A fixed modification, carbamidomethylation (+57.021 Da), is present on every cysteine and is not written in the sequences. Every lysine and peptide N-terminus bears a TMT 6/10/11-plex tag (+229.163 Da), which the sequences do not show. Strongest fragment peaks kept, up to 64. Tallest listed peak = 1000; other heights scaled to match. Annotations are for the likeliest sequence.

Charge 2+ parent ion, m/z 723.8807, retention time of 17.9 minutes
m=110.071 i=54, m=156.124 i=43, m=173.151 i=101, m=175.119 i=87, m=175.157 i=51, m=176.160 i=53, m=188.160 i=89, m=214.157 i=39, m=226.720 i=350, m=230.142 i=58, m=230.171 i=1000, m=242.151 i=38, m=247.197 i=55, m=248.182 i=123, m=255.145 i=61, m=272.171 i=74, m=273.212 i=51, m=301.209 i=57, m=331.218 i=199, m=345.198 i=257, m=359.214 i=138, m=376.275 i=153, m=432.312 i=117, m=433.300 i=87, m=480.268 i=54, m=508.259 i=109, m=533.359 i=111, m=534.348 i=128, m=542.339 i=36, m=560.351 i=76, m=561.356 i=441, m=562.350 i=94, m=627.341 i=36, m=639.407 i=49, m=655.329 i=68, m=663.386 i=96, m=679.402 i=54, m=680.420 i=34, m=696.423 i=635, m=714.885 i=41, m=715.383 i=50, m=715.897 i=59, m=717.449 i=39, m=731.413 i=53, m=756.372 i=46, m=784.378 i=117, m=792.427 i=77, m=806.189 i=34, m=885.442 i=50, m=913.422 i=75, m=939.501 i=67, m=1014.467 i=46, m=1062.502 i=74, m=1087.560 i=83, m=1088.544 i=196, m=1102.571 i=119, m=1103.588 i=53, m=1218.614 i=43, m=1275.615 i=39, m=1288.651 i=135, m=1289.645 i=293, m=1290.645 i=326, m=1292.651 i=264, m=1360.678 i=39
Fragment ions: y1 376.275, y2 433.300, y3 534.348, y4 663.386, y5 792.427, y6 939.501, y7 1102.571, b1 345.198, b2 508.259, b3 655.329, b4 784.378, b5 913.422, b6 1014.467, a2 480.268, a3 627.341, a4 756.372, p-H2O 2+ 714.885, p-NH3 2+ 715.383, cleaved tag 230.171, y7 isotope 1103.588
Likeliest peptide: DYFEETGK
Estimated probability: 0.90
Modified residues: only the fixed ones
Formula: C60[13C]8H101N11[15N]2O21
Precursor mass error: +1.7 ppm
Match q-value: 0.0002

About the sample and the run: Taxon: Arabidopsis thaliana. Experimental condition: material: whole seedlings. The proteins were cleaved with trypsin. Measured on Q Exactive (HCD).